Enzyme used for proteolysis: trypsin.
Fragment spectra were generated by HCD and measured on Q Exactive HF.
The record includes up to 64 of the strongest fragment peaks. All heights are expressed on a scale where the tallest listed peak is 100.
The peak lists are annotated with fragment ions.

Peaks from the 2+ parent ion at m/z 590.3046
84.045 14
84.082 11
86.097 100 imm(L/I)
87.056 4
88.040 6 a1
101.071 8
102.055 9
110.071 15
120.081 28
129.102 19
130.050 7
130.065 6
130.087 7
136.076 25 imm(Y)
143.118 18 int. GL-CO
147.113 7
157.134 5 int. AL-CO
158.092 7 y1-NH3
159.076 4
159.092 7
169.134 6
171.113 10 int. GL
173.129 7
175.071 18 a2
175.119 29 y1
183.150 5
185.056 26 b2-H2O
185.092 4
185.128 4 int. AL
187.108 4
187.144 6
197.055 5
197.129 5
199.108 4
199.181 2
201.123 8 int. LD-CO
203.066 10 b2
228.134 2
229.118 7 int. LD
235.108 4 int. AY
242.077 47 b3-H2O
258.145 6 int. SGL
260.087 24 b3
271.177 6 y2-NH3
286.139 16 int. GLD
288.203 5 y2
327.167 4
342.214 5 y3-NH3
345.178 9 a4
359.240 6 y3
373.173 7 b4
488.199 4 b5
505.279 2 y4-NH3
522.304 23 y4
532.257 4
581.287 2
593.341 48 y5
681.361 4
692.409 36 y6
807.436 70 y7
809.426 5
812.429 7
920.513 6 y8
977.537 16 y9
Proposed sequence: DSGLDVAYALR
Confidence in the match: almost certain
Modifications: none
Monoisotopic mass: 1178.5932 Da
Precursor error: +1.3 ppm
Explained intensity: 73%
Cleavages seen: 9 of 10